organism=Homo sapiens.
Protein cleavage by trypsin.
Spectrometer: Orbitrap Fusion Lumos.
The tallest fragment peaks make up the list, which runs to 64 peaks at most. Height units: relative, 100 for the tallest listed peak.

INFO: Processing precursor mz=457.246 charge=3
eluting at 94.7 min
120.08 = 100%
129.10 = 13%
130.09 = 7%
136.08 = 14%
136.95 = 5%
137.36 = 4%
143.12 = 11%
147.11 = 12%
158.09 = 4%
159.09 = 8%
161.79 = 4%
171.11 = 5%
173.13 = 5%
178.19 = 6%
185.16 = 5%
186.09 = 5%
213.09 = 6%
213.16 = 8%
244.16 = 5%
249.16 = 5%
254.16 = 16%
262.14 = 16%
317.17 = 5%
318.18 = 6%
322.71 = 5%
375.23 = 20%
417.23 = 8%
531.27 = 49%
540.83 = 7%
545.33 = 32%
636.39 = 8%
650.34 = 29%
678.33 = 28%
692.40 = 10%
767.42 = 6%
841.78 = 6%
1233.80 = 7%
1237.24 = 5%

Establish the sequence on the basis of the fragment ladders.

Charge 3+ and m/z 457.246 put the neutral mass of the precursor at 1368.716 Da.

The y ions, taken from the C-terminus, build up from water plus a proton (19.018):
y1 147.11: +128.09 = K
y2 262.14: +115.03 = D
y3 375.23: +113.09 = L/I
y5 545.33: +170.10 = possibly A + V, or G + L/I
y6 692.40: +147.07 = F
What is left from the last y ion to MH+: 677.32 = residues not identified by this step

b ladder from the N-terminus, baseline proton = 1.007:
b2 254.16: +253.15 = possibly P + R
b3 417.23: +163.07 = Y
b4 531.27: +114.04 = N
b5 678.33: +147.06 = F

From these steps alone: <gap 253.15>YNFF<gap 170.10>LDK. L stands for leucine or isoleucine, which have the same mass.

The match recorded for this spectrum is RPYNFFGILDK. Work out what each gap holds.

253.15 Da is RP, whose residues add up to 253.154.
170.10 Da is GI, whose residues add up to 170.106.
Its calculated mass is 1368.719 Da, and the precursor gives 1368.716.

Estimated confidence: confident
Marked peaks: 120.08 = immonium F, 129.10 = y1-H2O, 130.09 = y1-NH3, 136.08 = immonium Y, 143.12 = int. GI-CO, 147.11 = y1, 171.11 = int. GI, 254.16 = b2, 262.14 = y2, 318.18 = int. FGI, 375.23 = y3, 417.23 = b3, 531.27 = b4, 545.33 = y5, 650.34 = a5, 678.33 = b5, 692.40 = y6